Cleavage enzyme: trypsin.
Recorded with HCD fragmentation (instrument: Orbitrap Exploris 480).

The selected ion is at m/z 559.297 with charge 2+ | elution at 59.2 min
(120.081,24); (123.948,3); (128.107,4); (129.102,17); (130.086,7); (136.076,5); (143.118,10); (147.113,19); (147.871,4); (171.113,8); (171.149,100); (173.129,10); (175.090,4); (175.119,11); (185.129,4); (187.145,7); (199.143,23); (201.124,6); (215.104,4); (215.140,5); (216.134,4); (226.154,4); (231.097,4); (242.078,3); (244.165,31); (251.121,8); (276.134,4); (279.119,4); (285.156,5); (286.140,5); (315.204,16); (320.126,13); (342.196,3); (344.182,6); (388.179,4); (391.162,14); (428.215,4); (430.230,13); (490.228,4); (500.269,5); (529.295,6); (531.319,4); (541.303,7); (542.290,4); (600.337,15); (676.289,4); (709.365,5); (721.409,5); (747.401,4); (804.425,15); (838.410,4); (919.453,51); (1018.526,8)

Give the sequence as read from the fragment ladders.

Precursor record: m/z 559.297 | charge 2+ | neutral mass 1116.579 Da.

y series, read from the C-terminus, starting from water plus a proton (19.018):
y1 147.113: +128.095 = K
y2 244.165: +97.052 = P
y3 315.204: +71.039 = A
y4 430.230: +115.026 = D
y5 529.295: +99.065 = V
y6 600.337: +71.042 = A
y7 747.401: +147.064 = F
y8 804.425: +57.024 = G
y9 919.453: +115.028 = D
y10 1018.526: +99.073 = V
MH+ - last y ion: 99.06 = V

The matching peptide is VVDGFAVDAPK; 1116.582 Da is its calculated mass.

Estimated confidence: 99%
Peak assignments:
m/z 171.149: a2
m/z 919.453: y9
m/z 244.165: y2
m/z 120.081: imm(F)
m/z 199.143: b2
m/z 147.113: y1
m/z 129.102: y1-H2O
m/z 315.204: y3
m/z 804.425: y8
m/z 600.337: y6
m/z 391.162: internal-DGFA
m/z 430.230: y4
m/z 320.126: internal-DGF
m/z 143.118: internal-AV-CO
m/z 1018.526: y10
m/z 171.113: internal-AV
m/z 130.086: y1-NH3
m/z 529.295: y5
m/z 286.140: internal-AVD
m/z 226.154: y2-H2O
m/z 215.104: internal-VD
m/z 747.401: y7
m/z 276.134: internal-GFA